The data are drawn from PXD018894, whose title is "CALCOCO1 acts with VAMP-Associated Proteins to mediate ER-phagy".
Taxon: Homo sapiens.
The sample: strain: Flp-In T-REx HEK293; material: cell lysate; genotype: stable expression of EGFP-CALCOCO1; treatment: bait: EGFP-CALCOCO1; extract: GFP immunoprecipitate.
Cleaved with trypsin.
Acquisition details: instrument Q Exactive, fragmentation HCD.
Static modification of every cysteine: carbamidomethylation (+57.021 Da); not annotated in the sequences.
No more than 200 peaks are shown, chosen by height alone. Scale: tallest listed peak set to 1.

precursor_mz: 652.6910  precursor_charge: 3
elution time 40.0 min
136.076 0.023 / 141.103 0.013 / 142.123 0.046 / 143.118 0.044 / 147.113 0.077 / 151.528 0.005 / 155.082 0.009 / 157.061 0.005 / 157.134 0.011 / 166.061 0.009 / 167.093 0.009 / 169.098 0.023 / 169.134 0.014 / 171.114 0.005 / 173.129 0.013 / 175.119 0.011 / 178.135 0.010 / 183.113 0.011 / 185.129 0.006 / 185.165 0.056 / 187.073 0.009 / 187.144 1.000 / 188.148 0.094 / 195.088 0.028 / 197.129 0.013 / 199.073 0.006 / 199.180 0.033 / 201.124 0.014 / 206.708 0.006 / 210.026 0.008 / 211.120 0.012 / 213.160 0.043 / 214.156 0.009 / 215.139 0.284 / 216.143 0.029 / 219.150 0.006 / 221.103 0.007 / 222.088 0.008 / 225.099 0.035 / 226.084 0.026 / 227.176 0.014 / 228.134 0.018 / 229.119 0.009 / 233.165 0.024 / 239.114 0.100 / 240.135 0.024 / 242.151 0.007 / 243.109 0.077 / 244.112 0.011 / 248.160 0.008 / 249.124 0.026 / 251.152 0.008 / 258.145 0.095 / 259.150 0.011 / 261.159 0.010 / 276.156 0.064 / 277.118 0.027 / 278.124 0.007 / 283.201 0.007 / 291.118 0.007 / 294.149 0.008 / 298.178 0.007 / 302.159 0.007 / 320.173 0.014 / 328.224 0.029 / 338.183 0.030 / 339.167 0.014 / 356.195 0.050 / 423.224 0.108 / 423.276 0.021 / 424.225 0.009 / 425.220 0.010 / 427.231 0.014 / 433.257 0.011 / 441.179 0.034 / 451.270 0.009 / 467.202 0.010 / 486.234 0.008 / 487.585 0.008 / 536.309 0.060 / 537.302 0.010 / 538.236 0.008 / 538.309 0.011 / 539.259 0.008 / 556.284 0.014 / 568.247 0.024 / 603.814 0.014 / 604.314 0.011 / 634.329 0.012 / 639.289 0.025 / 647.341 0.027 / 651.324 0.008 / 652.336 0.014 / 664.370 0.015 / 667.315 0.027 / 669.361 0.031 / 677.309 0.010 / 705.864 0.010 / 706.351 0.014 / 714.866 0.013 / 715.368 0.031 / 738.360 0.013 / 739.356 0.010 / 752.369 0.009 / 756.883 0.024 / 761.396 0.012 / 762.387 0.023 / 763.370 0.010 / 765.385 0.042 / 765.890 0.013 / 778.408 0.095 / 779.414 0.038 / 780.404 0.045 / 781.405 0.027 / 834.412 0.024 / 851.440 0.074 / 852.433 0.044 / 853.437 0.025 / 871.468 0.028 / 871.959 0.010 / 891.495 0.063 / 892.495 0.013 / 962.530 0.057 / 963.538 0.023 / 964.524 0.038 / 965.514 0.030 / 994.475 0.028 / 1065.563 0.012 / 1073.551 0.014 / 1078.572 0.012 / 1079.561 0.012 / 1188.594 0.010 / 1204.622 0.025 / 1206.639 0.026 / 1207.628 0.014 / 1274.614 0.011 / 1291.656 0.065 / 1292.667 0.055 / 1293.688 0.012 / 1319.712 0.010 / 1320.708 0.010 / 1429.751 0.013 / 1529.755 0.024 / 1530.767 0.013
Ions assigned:
147.113  y1
276.156  y2
423.224  y3
536.309  y4
664.370  y5
778.408  y6
891.495  y7
962.530  y8
1204.622  y10
1291.656  y11
714.866  y12²⁺
1529.755  y13
765.385  y13²⁺
871.468  y15²⁺
215.139  b2
328.224  b3
1065.563  b10
258.145  y2-H2O
647.341  y5-NH3
1073.551  y9-NH3
705.864  y12-H2O²⁺
706.351  y12-NH3²⁺
756.883  y13-NH3²⁺
197.129  b2-H2O
187.144  a2
157.134  AL-CO internal
173.129  VT-CO internal
183.113  VT-H2O internal
185.129  AL internal
185.165  IV-CO internal
199.180  LI-CO internal
201.124  VT internal
211.120  TH-CO internal
213.160  IV internal
214.156  QL-CO internal
221.103  TH-H2O internal
225.099  HS internal
227.176  LI internal
228.134  LN internal
233.165  LF-CO internal
239.114  TH internal
242.151  QL internal
243.109  NQ internal
249.124  FE-CO internal
261.159  LF internal
277.118  FE internal
320.173  VTH-H2O internal
338.183  VTH internal
356.195  LNQ internal
427.231  NQAL internal
451.270  IVTH internal
467.202  HSNQ internal
188.148  a2 13C
216.143  b2 13C
244.112  NQ internal 13C
259.150  y2-H2O 13C
278.124  FE internal 13C
424.225  y3 13C
765.890  y13²⁺ 13C
779.414  y6 13C
892.495  y7 13C
963.538  y8 13C
1292.667  y11 13C
1530.767  y13 13C
Best hit: TLIVTHSNQALNQLFEK - almost certain
PTMs: none
Formula: C87H142N24O27
Monoisotopic mass: 1955.0476 Da
Error: +1.8 ppm
Intensity explained: 71%
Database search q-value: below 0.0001
From protein: RNA helicase aquarius (AQR, O60306)
Location: 849-865
Species: Homo sapiens
Measured neutral mass: 1955.051 Da